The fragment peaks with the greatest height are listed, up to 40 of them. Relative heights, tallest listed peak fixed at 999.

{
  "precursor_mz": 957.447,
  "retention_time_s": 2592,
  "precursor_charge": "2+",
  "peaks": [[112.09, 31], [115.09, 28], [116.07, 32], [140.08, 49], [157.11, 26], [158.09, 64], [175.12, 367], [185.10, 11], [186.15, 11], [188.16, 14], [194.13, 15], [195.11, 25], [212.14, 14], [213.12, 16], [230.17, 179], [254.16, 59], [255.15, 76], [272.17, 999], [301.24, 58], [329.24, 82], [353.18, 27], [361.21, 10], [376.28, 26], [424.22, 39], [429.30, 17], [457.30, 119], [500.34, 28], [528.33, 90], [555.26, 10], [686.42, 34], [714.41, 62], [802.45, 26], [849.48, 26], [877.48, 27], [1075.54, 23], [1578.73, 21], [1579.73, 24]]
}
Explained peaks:
y1 +R: 175.12
y2 +P: 272.17
b1 +[TMT6plex]-V: 329.24
b2 +Q: 457.30
b3 +A: 528.33
b4 +W: 714.41
b5 +Y: 877.48
y1-H2O: 157.11
y1-NH3: 158.09
y2-H2O: 254.16
y2-NH3: 255.15
b7-CH4SO: 1075.54
b12-CH4SO: 1578.73
a1: 301.24
a2: 429.30
a3: 500.34
a4: 686.42
a5: 849.48
imm. R-NH3: 112.09
whole tag: 230.17
b12-CH4SO M+1: 1579.73
Interpretation: [TMT6plex]-VQAWYM[Oxidation]DESTADPR 0.99
Modified residues: a TMT 6/10/11-plex tag on the N-terminus and oxidation on M6
Elemental formula: C80[13C]4H125N20[15N]O28S
Monoisotopic mass: 1912.8828 Da
Source protein: Acireductone dioxygenase (Adi1, Q99JT9)
Organism: Mus musculus
Stretches of unproven order: M6-D12

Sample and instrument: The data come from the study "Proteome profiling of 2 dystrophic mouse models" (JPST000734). The biological material was derived from Mus musculus. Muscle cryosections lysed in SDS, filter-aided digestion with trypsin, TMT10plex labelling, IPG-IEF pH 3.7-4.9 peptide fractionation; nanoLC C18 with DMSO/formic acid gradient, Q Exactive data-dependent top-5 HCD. Protein digestion was performed with trypsin. The instrument was Q Exactive, and the fragmentation method was HCD.